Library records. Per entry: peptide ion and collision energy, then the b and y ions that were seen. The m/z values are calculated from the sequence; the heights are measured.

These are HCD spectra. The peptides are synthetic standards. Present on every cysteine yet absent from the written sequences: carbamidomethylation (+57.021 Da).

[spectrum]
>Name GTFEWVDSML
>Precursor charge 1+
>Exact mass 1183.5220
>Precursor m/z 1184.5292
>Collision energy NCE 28
263.142(0.07) [y(2)]
435.187(0.61) [b(4)]
621.267(1.00) [b(5)]
720.335(0.65) [b(6)]
750.349(0.20) [y(6)]
835.362(0.15) [b(7)]
922.394(0.34) [b(8)]
1053.435(0.25) [b(9)]

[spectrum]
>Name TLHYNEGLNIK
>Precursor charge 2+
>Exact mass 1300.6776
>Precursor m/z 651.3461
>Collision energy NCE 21
147.113(0.02) [y(1)]
215.139(0.02) [b(2)]
260.197(0.01) [y(2)]
352.198(0.12) [b(3)]
374.240(0.01) [y(3)]
515.261(0.03) [b(4)]
521.751(0.01) [b(9)^2+]
544.280(1.00) [y(9)^2+]
578.293(0.01) [b(10)^2+]
600.822(0.03) [y(10)^2+]
673.388(0.02) [y(6)]
758.347(0.02) [b(6)]
787.431(0.05) [y(7)]
928.452(0.02) [b(8)]
950.494(0.11) [y(8)]
1042.495(0.02) [b(9)]
1087.553(0.05) [y(9)]
1155.579(0.02) [b(10)]

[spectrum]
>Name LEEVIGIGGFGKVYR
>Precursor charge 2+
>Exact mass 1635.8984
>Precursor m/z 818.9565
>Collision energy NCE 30
175.119(0.06) [y(1)]
243.134(0.28) [b(2)]
338.182(0.04) [y(2)]
372.177(0.47) [b(3)]
437.251(0.03) [y(3)]
442.243(0.02) [y(8)^2+]
471.245(0.34) [b(4)]
498.785(0.02) [y(9)^2+]
527.296(0.09) [y(10)^2+]
583.838(0.18) [y(11)^2+]
584.329(0.09) [b(5)]
622.367(0.05) [y(5)]
633.372(0.08) [y(12)^2+]
641.350(0.12) [b(6)]
697.893(0.13) [y(13)^2+]
754.435(0.03) [b(7)]
762.414(0.05) [y(14)^2+]
769.436(0.03) [y(6)]
811.456(0.02) [b(8)]
826.457(0.14) [y(7)]
883.478(0.70) [y(8)]
996.562(0.17) [y(9)]
1053.584(1.00) [y(10)]
1166.668(0.47) [y(11)]
1265.736(0.08) [y(12)]
1394.779(0.06) [y(13)]

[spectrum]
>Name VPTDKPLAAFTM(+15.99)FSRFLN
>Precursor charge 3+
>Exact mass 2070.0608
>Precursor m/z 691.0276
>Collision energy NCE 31
133.061(0.86) [y(1)]
197.128(0.26) [b(2)]
246.145(0.15) [y(2)]
298.176(0.05) [b(3)]
376.221(0.02) [b(7)^2+]
392.211(0.04) [y(6)^2+]
393.213(0.07) [y(3)]
411.740(0.07) [b(8)^2+]
413.203(0.13) [b(4)]
447.258(0.16) [b(9)^2+]
465.729(0.11) [y(7)^2+]
516.253(0.22) [y(8)^2+]
520.792(0.11) [b(10)^2+]
541.298(0.24) [b(5)]
549.314(0.21) [y(4)]
571.316(0.09) [b(11)^2+]
589.787(0.05) [y(9)^2+]
636.346(0.68) [y(5)]
638.351(0.05) [b(6)]
644.834(0.08) [b(12)^2+]
751.435(0.07) [b(7)]
765.892(0.05) [y(13)^2+]
783.415(1.00) [y(6)]
822.472(0.15) [b(8)]
829.940(0.05) [y(14)^2+]
839.935(0.23) [b(15)^2+]
887.453(0.05) [y(15)^2+]
893.509(0.33) [b(9)]
913.469(0.34) [b(16)^2+]
930.450(0.52) [y(7)]
937.977(0.18) [y(16)^2+]
970.011(0.17) [b(17)^2+]
986.503(0.14) [y(17)^2+]
1031.498(0.42) [y(8)]
1040.578(0.19) [b(10)]
1141.625(0.04) [b(11)]
1178.566(0.09) [y(9)]
1249.603(0.05) [y(10)]
1320.641(0.02) [y(11)]
1530.777(0.05) [y(13)]

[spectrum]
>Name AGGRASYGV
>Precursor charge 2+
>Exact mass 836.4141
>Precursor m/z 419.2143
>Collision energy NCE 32
118.086(0.57) [y(1)]
129.066(0.07) [b(2)]
175.108(0.62) [y(2)]
332.164(0.01) [b(7)^2+]
338.171(0.04) [y(3)]
342.188(0.13) [b(4)]
360.675(0.02) [b(8)^2+]
413.226(0.06) [b(5)]
500.258(0.39) [b(6)]
652.341(0.01) [y(6)]
663.321(0.46) [b(7)]
709.363(0.18) [y(7)]
720.342(1.00) [b(8)]
766.384(0.42) [y(8)]